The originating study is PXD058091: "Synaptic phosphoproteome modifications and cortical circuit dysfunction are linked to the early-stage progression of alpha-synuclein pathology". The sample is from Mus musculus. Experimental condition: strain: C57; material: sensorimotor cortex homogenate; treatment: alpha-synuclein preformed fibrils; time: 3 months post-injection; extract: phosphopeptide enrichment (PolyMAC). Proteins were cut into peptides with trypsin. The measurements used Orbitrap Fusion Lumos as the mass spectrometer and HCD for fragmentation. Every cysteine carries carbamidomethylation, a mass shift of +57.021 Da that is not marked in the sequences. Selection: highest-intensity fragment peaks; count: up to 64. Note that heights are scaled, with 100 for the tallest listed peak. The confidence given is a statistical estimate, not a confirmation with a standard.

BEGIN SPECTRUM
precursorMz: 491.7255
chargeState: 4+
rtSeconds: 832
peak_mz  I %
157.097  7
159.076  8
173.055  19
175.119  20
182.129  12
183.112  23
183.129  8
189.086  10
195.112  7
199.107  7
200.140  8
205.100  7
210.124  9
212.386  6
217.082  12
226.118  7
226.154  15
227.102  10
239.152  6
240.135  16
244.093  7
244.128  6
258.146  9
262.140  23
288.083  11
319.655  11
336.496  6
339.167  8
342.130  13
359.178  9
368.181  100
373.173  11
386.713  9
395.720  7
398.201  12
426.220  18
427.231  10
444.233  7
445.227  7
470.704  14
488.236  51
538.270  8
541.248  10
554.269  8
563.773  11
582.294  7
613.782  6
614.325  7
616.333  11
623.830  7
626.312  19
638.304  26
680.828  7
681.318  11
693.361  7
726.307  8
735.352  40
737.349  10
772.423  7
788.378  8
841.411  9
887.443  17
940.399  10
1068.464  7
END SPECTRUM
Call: DGDTSQDLGPKDPPDHNR, probability 99%
Modified residues: none; Chemical formula: C79H122N26O33; Precursor mass error: +3.1 ppm; Share of listed intensity explained: 38%; From protein: Tau-tubulin kinase 2 (Ttbk2, Q3UVR3); Position in protein: 747-764; Protein's organism: Mus musculus; Neutral mass: 1962.873 Da; Residues whose order the peaks leave open: D1-G2, S5-Q6, D7-G9, P10-D12, H16-N17
Explained peaks: b2 at 173.06 | y1 at 175.12 | y3-NH3 2+ at 205.10 | b3 at 288.08 | y5 2+ at 319.66 | y9 3+ at 359.18 | y6 2+ at 368.18 | internal-GPKD at 398.20 | y3 at 426.22 | y9 2+ at 538.27 | y4 at 541.25 | y11-H2O 2+ at 614.33 | y5 at 638.30 | y12 2+ at 680.83 | y6 at 735.35 | y14 2+ at 788.38